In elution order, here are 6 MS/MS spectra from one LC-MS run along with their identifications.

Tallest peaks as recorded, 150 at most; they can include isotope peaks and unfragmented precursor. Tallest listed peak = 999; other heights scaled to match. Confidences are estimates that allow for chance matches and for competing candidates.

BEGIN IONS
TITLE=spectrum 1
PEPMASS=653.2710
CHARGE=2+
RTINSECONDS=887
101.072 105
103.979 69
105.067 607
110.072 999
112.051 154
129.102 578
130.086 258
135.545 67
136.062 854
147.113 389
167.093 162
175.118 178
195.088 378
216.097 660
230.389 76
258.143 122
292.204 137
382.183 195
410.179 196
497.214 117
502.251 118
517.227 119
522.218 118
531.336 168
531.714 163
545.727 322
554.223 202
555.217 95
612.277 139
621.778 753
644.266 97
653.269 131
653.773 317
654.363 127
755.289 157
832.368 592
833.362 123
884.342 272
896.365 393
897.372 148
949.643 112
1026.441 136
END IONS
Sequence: SQGHSEEEM[Oxidation]QK
Match probability: 0.99
Matched peaks: 101.072 = immonium Q | 110.072 = immonium H | 129.102 = y1-H2O | 130.086 = y1-NH3 | 147.113 = y1 | 216.097 = b2 | 258.143 = y2-NH3 | 382.183 = a4 | 410.179 = b4 | 497.214 = b5 | 517.227 = y8²⁺ | 545.727 = y9²⁺ | 644.266 = p-H2O²⁺ | 653.269 = p²⁺ | 755.289 = b7 | 832.368 = y7-CH4SO | 884.342 = b8 | 896.365 = y7 | 897.372 = y7 13C

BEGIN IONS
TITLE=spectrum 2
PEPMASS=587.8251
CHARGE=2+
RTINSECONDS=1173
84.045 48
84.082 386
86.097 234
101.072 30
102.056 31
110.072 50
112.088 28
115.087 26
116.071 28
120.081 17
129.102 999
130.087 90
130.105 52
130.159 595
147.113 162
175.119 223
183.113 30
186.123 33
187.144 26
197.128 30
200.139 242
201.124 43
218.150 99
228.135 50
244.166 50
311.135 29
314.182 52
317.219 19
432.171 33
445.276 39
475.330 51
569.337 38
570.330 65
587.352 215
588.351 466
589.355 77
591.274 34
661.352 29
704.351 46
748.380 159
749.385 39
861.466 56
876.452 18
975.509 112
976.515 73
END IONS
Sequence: AKNISTDGAVAK
Match probability: 0.99
Matched peaks: 84.082 = immonium K-NH3 | 86.097 = immonium L/I | 129.102 = y1-H2O | 130.087 = y1-NH3 | 130.105 = y1-H2O 13C | 147.113 = y1 | 183.113 = b2-NH3 | 200.139 = b2 | 201.124 = y2-NH3 | 218.150 = y2 | 228.135 = int GAV | 314.182 = b3 | 317.219 = y3 | 445.276 = y5 | 661.352 = y7 | 748.380 = y8 | 749.385 = y8 13C | 861.466 = y9 | 975.509 = y10 | 976.515 = y10 13C

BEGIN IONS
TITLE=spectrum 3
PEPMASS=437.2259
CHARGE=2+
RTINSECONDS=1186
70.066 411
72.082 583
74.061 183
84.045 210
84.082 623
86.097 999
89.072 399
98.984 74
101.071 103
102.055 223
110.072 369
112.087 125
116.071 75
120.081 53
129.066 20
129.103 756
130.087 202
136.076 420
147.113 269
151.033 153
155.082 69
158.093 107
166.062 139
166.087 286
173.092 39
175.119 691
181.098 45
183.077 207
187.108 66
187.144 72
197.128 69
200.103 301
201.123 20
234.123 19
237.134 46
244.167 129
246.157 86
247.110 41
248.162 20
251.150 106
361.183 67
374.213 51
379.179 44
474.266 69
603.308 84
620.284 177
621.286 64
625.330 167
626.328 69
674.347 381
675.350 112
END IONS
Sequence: AQAEIADR
Match probability: 0.99
Matched peaks: 84.045 = immonium E-H2O | 86.097 = immonium L/I | 101.071 = immonium Q | 102.055 = immonium E | 112.087 = immonium R-NH3 | 158.093 = y1-NH3 | 175.119 = y1 | 183.077 = b2-NH3 | 200.103 = b2 | 361.183 = y3 | 474.266 = y4 | 603.308 = y5 | 674.347 = y6 | 675.350 = y6 13C

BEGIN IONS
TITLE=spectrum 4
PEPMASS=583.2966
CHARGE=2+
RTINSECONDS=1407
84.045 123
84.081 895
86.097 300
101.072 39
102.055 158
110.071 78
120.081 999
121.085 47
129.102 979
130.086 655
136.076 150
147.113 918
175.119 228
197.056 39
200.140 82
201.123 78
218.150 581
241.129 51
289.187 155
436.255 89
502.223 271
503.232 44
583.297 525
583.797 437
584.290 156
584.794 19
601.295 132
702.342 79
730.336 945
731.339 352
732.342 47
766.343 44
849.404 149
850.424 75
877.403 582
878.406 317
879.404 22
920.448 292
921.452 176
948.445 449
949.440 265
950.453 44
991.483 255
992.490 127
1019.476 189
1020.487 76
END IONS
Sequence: TREDVEFAAK
Match probability: 0.99
Matched peaks: 84.045 = immonium E-H2O | 84.081 = immonium K-NH3 | 102.055 = immonium E | 120.081 = immonium F | 121.085 = immonium F 13C | 129.102 = y1-H2O | 130.086 = y1-NH3 | 147.113 = y1 | 200.140 = y2-H2O | 201.123 = y2-NH3 | 218.150 = y2 | 241.129 = b2-NH3 | 289.187 = y3 | 436.255 = y4 | 502.223 = b4 | 583.297 = p²⁺ | 583.797 = p²⁺ 13C | 601.295 = b5 | 702.342 = a6 | 730.336 = b6 | 731.339 = b6 13C | 732.342 = b6 13C2 | 877.403 = b7 | 878.406 = b7 13C | 879.404 = b7 13C2 | 920.448 = a8 | 921.452 = a8 13C | 948.445 = b8 | 949.440 = b8 13C | 991.483 = a9 | 992.490 = a9 13C | 1019.476 = b9 | 1020.487 = b9 13C

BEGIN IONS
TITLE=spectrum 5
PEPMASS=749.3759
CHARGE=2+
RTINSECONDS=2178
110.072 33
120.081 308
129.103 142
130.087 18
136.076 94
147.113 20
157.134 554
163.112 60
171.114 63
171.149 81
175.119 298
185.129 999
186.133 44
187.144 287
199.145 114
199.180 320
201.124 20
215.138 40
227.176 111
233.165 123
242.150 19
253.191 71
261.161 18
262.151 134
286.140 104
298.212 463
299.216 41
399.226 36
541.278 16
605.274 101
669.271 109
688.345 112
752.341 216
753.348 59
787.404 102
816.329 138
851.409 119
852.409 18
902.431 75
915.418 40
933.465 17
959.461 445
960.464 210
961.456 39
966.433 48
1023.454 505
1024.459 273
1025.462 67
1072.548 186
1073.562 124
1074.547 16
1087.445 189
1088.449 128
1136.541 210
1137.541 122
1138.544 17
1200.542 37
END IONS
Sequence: AIIIGDVFAM[Oxidation]M[Oxidation]ER
Match probability: 0.99
Matched peaks: 120.081 = immonium F | 157.134 = a2 | 171.114 = int IG | 175.119 = y1 | 185.129 = b2 | 186.133 = b2 13C | 199.180 = int II-CO | 227.176 = int II | 286.140 = int IGD | 298.212 = b3 | 299.216 = b3 13C | 399.226 = int IIGD | 605.274 = y5-CH4SO | 669.271 = y5 | 752.341 = y6-CH4SO | 753.348 = y6-CH4SO 13C | 816.329 = y6 | 851.409 = y7-CH4SO | 852.409 = y7-CH4SO 13C | 915.418 = y7 | 966.433 = y8-CH4SO | 1023.454 = y9-CH4SO | 1024.459 = y9-CH4SO 13C | 1025.462 = y9-CH4SO 13C2 | 1087.445 = y9 | 1088.449 = y9 13C | 1136.541 = y10-CH4SO | 1137.541 = y10-CH4SO 13C | 1138.544 = y10-CH4SO 13C2 | 1200.542 = y10

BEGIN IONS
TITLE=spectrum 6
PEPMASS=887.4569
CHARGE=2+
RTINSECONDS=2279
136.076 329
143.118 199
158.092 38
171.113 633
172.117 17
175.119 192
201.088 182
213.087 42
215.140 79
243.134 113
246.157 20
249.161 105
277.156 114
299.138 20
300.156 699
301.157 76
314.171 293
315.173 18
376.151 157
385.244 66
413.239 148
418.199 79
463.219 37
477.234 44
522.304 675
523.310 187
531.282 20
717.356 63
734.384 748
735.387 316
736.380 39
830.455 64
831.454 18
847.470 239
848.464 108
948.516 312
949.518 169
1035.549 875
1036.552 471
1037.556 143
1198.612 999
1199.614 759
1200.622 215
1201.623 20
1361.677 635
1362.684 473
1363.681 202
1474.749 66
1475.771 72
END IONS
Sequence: VAELYYSTLPDYIAR
Match probability: 0.99
Matched peaks: 136.076 = immonium Y | 143.118 = a2 | 158.092 = y1-NH3 | 171.113 = b2 | 172.117 = b2 13C | 175.119 = y1 | 201.088 = int AE | 213.087 = int PD | 215.140 = int TL | 243.134 = int EL | 246.157 = y2 | 249.161 = int LY-CO | 277.156 = int LY | 300.156 = b3 | 301.157 = b3 13C | 314.171 = int AEL | 315.173 = int AEL 13C | 376.151 = int PDY | 385.244 = a4 | 413.239 = b4 | 463.219 = int DYIA | 477.234 = int AELY | 522.304 = y4 | 523.310 = y4 13C | 717.356 = y6-NH3 | 734.384 = y6 | 735.387 = y6 13C | 847.470 = y7 | 948.516 = y8 | 949.518 = y8 13C | 1035.549 = y9 | 1036.552 = y9 13C | 1037.556 = y9 13C2 | 1198.612 = y10 | 1199.614 = y10 13C | 1200.622 = y10 13C2 | 1201.623 = y10 13C3 | 1361.677 = y11 | 1362.684 = y11 13C | 1363.681 = y11 13C2 | 1474.749 = y12

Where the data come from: The sample was obtained from Leishmania mexicana MHOM/GT/2001/U1103. Experimental condition: run type: fraction series; time: promastigote stage; material: deflagellated cell bodies; extract: detergent-soluble (1% octylglucoside supernatant); fraction: gel slice 3. Proteolysis was carried out with trypsin. Data were collected on Q Exactive.